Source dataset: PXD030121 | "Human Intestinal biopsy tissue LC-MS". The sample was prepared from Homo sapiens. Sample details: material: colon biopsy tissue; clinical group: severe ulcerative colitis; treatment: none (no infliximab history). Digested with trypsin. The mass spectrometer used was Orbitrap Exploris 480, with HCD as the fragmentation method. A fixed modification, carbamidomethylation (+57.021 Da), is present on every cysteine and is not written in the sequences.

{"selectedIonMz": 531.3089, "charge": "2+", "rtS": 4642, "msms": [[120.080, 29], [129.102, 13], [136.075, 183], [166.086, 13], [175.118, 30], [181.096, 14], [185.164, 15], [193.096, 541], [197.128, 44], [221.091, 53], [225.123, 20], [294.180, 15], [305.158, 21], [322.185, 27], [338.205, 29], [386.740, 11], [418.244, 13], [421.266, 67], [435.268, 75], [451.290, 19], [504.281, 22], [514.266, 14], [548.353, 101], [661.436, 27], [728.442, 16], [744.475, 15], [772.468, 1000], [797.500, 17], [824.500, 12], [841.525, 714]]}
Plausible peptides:
* GYPT[Dehydrated]LLLFR, probability 0.90
Formula: C53H80N12O11
Calculated monoisotopic mass: 1060.6070 Da
Error: -3.5 ppm
Intensity explained: 63%
Protein: Thioredoxin domain-containing protein 5 (TXNDC5, Q8NBS9)
Observed mass: 1060.603 Da
Explained peaks: 120.080 = imm(F), 136.075 = imm(Y), 175.118 = y1, 181.096 = int PT[Dehydrated], 193.096 = a2, 197.128 = int T[Dehydrated]L, 221.091 = b2, 294.180 = int PT[Dehydrated]L, 305.158 = y2-NH3, 322.185 = y2, 418.244 = y3-NH3, 421.266 = y7++, 435.268 = y3, 514.266 = b5, 548.353 = y4, 661.436 = y5, 744.475 = y6, 824.500 = y7-NH3, 841.525 = y7